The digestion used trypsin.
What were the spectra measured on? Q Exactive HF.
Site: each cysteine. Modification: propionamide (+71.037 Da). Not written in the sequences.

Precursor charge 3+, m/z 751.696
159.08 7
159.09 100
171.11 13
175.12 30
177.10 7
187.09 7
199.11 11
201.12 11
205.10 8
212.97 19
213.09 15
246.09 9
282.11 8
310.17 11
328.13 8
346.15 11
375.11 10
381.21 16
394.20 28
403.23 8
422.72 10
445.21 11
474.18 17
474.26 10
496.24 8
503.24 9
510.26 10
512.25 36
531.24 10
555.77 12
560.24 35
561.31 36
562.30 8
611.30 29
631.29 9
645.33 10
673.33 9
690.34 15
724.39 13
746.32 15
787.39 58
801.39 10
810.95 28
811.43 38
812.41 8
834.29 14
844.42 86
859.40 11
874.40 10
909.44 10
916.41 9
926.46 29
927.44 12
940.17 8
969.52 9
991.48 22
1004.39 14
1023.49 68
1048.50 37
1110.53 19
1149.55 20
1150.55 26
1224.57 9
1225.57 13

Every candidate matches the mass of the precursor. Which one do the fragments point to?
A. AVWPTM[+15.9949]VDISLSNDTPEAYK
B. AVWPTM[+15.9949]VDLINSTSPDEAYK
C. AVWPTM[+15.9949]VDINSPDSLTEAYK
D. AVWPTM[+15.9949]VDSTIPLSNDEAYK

Final answer: C, AVWPTM[+15.9949]VDINSPDSLTEAYK. Ion types: b and y; matched: 7 for A, 7 for B, 14 for C and 6 for D.

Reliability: 85%
Alternatives: AVW[+15.9949]PTMVDINSPDSLTEAYK (prob. 10%)
Peak labels (best match): 159.09: imm W; 171.11: b2; 310.17: y2; 328.13: int PTM[+15.9949]-18; 346.15: int PTM[+15.9949]; 381.21: y3; 445.21: int PTM[+15.9949]V; 503.24: y9-18^2+; 510.26: y4; 512.25: y9^2+; 555.77: y10^2+; 560.24: int PTM[+15.9949]VD; 611.30: y5; 673.33: int PTM[+15.9949]VDI; 724.39: y6; 801.39: b7; 811.43: y7; 916.41: b8; 1023.49: y9; 1110.53: y10; 1224.57: y11; 1225.57: y11 isotope